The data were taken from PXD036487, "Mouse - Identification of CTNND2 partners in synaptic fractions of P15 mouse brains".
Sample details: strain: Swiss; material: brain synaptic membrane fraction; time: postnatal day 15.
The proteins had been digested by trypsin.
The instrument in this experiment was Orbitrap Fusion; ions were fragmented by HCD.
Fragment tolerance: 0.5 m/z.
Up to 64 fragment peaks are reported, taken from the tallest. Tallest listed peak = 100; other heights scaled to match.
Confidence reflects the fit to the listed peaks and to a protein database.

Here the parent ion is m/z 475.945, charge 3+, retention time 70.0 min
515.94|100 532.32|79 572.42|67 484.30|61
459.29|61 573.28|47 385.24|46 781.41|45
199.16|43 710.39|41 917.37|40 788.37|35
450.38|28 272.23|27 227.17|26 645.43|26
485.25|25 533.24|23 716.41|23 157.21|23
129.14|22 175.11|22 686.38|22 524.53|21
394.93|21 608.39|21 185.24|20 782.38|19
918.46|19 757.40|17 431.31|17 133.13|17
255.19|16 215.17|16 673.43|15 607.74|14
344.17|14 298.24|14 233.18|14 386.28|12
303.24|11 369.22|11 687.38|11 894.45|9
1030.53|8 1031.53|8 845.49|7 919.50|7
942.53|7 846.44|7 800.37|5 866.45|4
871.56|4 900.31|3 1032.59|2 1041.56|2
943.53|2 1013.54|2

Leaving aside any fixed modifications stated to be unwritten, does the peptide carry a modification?
No, there is none to report.

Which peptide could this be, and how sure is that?
* RDIVPEALFLPR | near certain

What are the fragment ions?
129.14	a1
157.21	y1-18
175.11	y1
255.19	y2-17 or b2-17
272.23	y2 or b2
385.24	y3 or b3
484.30	b4
485.25	b4+i
532.32	y4
533.24	y4+i
645.43	y5
710.39	b6
716.41	y6
781.41	b7
782.38	b7+i
845.49	y7
894.45	b8
942.53	y8
943.53	y8+i